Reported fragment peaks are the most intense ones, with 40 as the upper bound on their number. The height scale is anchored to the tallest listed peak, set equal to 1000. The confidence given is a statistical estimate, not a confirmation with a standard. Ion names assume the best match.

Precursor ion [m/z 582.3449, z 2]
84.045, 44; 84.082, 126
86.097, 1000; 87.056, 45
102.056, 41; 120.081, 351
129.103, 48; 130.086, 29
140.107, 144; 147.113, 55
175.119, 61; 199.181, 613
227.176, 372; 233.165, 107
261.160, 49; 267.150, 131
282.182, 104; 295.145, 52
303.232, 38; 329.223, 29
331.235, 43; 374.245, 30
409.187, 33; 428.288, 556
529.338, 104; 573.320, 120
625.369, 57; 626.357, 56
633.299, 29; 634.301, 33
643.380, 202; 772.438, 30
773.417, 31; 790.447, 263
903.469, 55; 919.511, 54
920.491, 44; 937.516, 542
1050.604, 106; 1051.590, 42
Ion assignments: 84.082 imm(K-NH3) | 86.097 imm(L/I) | 87.056 imm(N) | 120.081 imm(F) | 129.103 y1-H2O | 130.086 y1-NH3 | 147.113 y1 | 199.181 a2 | 227.176 b2 | 233.165 int. LF-CO | 261.160 int. LF | 267.150 int. FF-CO | 282.182 int. PK(prop) | 295.145 int. FF | 331.235 y2 | 374.245 b3 | 409.187 int. FFN | 428.288 y3 | 529.338 y4 | 625.369 y5-H2O | 626.357 y5-NH3 | 643.380 y5 | 772.438 y6-H2O | 773.417 y6-NH3 | 790.447 y6 | 919.511 y7-H2O | 920.491 y7-NH3 | 937.516 y7 | 1050.604 y8
Likeliest peptide: ILFFNTPK(prop)K
Posterior probability: 0.90
Calculated mass: 1162.6750 Da; Error: +0.2 ppm; Bond coverage: 8 of 8; Protein: 26S proteasome non-ATPase regulatory subunit 8 (PSMD8, P48556); Position in protein: 290-298; Neutral mass: 1162.675 Da; Order taken from the database: none

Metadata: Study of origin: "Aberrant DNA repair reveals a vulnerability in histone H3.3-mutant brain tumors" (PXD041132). Biological source: Homo sapiens. The sample: strain: U2OS; material: cells (histone gel bands from total extract). The peptides come from proteins digested with trypsin. The instrument was Q Exactive HF, and the fragmentation method was HCD.